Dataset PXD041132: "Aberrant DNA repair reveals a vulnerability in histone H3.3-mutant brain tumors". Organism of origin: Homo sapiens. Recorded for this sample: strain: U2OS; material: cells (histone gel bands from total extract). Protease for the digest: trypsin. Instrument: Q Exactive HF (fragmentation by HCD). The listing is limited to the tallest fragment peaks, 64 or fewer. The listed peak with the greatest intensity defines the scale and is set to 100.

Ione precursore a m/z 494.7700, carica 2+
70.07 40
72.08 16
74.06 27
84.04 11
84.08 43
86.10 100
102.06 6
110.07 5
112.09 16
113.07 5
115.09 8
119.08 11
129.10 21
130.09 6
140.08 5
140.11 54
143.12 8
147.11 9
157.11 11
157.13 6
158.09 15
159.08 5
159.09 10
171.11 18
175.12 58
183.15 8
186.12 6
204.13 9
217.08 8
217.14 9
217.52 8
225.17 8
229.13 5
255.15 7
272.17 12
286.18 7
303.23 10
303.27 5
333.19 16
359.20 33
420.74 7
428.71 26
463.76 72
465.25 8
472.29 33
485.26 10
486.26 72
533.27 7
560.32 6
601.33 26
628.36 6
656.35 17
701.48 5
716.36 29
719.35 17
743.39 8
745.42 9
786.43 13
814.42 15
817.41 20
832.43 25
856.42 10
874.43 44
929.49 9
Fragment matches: E-H2O immonium = 84.04; L/I immonium = 86.10; E immonium = 102.06; R-NH3 immonium = 112.09; y1-H2O = 157.11; y1-NH3 = 158.09; W immonium = 159.09; y1 = 175.12; y2-NH3 = 229.13; y3 = 333.19; precursor-NH3^2+ = 486.26; y5 = 533.27; a5 = 628.36; b5 = 656.35; y6 = 719.35; b6 = 743.39; a7 = 786.43; b7 = 814.42; y7 = 832.43
Assignment: RLWAESAR
Confidence: confident
Modifications: none
Elemental formula: C43H69N15O12
Explained intensity: 37%
Bonds covered: 6 of 7
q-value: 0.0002
Source protein: Retinol dehydrogenase 13 (RDH13, Q8NBN7)
Residues: 308-315
Neutral mass: 987.525 Da